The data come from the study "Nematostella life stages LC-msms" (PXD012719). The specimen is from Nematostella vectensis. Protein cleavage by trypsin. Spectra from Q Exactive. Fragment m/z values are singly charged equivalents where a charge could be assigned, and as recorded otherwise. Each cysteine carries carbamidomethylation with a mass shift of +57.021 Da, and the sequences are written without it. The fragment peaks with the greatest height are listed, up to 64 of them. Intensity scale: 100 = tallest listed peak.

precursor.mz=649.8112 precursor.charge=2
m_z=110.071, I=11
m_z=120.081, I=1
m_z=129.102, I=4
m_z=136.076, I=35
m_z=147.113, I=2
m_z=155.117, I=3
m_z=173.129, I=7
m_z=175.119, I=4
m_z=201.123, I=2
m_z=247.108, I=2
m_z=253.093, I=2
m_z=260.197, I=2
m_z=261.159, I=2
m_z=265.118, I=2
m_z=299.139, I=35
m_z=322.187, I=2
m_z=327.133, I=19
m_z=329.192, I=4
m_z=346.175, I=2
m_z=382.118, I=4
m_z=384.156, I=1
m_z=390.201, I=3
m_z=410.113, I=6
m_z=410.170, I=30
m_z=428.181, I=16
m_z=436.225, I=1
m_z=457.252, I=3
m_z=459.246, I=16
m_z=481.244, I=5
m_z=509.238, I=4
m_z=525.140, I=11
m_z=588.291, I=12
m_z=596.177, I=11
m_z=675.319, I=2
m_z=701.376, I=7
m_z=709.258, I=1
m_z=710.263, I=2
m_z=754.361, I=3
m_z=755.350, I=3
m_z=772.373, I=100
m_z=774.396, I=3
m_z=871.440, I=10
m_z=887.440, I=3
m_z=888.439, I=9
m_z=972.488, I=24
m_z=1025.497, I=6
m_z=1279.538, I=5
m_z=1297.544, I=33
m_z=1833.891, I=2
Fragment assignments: y1 +R = 175.119, y2 +F = 322.187, y3 +H = 459.246, y5 +TD = 675.319, y6 +P = 772.373, y7 +V = 871.440, y7^2 = 436.225, y8 +T = 972.488, b2 +YY = 327.133, b3 +T = 428.181, y6-18 = 754.361, y6-17 = 755.350, b3-18 = 410.170, b4-18 = 509.238, a2 = 299.139, internal TV-28 = 173.129, internal TV = 201.123, internal YT-18 = 247.108, internal DH = 253.093, internal YT = 265.118, immonium H = 110.071, immonium F = 120.081, immonium Y = 136.076
Likeliest peptide: YYTVPTDHFR
Estimated probability: 99%
Lower-ranked matches: none
Monoisotopic mass: 1297.6091 Da; Precursor mass error: -1.0 ppm; Intensity explained: 70%; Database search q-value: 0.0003; Order taken from the database: T6-D7